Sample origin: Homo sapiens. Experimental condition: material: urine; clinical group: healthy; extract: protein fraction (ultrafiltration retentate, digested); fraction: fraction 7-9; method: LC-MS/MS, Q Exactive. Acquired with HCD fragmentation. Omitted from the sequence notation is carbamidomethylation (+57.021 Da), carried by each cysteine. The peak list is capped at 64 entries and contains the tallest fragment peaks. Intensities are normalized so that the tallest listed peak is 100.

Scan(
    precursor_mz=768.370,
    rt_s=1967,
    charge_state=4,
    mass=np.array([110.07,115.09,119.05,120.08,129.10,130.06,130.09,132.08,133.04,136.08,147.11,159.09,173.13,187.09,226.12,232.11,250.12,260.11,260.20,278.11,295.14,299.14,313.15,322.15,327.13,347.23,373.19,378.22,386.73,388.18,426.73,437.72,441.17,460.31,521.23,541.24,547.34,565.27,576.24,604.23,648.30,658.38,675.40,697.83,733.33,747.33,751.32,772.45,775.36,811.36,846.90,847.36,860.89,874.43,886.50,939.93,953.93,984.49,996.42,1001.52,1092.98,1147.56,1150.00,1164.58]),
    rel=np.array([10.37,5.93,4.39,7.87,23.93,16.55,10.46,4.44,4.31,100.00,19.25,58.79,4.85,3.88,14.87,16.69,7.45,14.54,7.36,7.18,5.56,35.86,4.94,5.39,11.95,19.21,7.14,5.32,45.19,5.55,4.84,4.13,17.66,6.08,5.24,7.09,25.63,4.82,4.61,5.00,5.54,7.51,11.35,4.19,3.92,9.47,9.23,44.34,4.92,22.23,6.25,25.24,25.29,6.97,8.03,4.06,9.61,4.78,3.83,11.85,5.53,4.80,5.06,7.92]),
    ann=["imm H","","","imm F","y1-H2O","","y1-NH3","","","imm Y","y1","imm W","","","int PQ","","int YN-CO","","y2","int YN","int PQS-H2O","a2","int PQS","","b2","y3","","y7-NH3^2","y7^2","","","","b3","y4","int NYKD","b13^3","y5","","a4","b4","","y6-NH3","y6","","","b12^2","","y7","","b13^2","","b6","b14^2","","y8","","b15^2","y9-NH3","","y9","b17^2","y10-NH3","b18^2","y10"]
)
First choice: YYNYKDPAGHFHQVWYDNPQSISLK (high, 99%)
PTMs: none | Elemental formula: C144H196N36O40 | Theoretical neutral mass: 3069.4410 Da | Explained intensity: 81% | Protein: Di-N-acetylchitobiase (CTBS, Q01459) | Protein's organism: Homo sapiens | Observed mass: 3069.451 Da | Order not shown by the fragments: K5-D6, P7-H12